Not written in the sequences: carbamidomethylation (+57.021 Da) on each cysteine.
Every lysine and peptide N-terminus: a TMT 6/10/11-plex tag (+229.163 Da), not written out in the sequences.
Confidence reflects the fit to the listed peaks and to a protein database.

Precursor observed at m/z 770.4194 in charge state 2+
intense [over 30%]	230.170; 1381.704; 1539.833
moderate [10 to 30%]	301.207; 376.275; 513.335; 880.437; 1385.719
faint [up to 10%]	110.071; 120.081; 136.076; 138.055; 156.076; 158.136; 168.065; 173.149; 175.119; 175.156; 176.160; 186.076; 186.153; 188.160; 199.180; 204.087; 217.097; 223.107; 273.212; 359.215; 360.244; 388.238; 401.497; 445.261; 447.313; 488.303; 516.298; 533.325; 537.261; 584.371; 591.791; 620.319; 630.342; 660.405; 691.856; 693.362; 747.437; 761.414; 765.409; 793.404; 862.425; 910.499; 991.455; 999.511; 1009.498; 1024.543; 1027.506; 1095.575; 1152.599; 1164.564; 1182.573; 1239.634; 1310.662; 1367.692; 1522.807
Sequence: ASGANYSFHK, 0.99
Mods: only the fixed ones
Monoisotopic mass: 1538.8247 Da
Explained intensity: 74%
Bond coverage: 9 of 9
Species: Homo sapiens
Annotated peaks: {"Imm-H": 110.071, "Imm-F": 120.081, "Imm-Y": 136.076, "cleaved tag": 230.170, "a(1)": 273.212, "b(1)": 301.207, "a(2)": 360.244, "y(1)": 376.275, "b(2)": 388.238, "b(3)": 445.261, "a(4)": 488.303, "y(2)": 513.335, "b(4)": 516.298, "y(9)²⁺": 620.319, "b(5)": 630.342, "y(3)": 660.405, "y(4)": 747.437, "p-H2O²⁺": 761.414, "a(6)": 765.409, "b(6)": 793.404, "b(7)-H2O": 862.425, "b(7)": 880.437, "y(5)": 910.499, "a(8)": 999.511, "b(8)-H2O": 1009.498, "y(6)": 1024.543, "b(8)": 1027.506, "y(7)": 1095.575, "y(8)": 1152.599, "b(9)": 1164.564, "y(9)": 1239.634, "p": 1539.833}

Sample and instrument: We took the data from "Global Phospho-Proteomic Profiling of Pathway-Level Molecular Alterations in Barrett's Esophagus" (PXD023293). The specimen is from Homo sapiens. Peptides were produced with trypsin as the protease. Tandem mass spectra were obtained on Q Exactive HF-X. The peak lists were processed by MaxQuant, which moves fragments of known charge to their 1+ m/z.